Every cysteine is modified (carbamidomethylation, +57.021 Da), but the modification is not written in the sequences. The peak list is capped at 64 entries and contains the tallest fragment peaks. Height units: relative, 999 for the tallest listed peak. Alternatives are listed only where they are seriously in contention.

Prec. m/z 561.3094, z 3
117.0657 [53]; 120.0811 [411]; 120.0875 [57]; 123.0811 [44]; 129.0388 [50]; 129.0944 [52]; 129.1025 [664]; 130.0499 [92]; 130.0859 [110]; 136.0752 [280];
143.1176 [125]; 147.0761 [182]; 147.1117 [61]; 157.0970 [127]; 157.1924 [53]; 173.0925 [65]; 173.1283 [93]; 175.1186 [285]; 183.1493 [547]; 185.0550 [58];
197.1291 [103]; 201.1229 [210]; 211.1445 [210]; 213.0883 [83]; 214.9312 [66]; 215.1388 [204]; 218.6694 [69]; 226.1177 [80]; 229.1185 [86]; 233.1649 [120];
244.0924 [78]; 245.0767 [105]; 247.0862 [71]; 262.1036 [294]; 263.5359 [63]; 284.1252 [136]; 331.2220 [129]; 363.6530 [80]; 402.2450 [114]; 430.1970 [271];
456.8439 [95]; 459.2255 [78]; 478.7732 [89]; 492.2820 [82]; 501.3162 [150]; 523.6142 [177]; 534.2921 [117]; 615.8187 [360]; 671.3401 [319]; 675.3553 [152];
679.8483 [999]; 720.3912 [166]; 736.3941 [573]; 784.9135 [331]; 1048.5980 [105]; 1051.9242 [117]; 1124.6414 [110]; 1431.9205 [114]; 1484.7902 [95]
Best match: LPIQYALYYPERR
Certainty: 99%
Share of listed intensity explained: 44% | Protein: 1-deoxy-D-xylulose 5-phosphate reductoisomerase (dxr, B0MD57) | Species: Anaerostipes caccae | Neutral mass: 1680.906 Da
Ion assignments: 136.0752 imm. Y, 175.1186 y1, 183.1493 a2, 211.1445 b2, 331.2220 y2, 523.6142 y12^3, 534.2921 y8^2, 615.8187 y9^2, 671.3401 y10-NH3^2, 679.8483 y10^2, 720.3912 y5, 736.3941 y11^2, 784.9135 y12^2

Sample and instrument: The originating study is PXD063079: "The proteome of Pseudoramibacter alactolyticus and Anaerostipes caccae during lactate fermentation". The study covers Anaerostipes caccae and Pseudoramibacter alactolyticus. Experimental condition: material: cells; time: mid-exponential phase. The peptides come from proteins digested with trypsin. MS/MS on Q Exactive, fragmentation by HCD.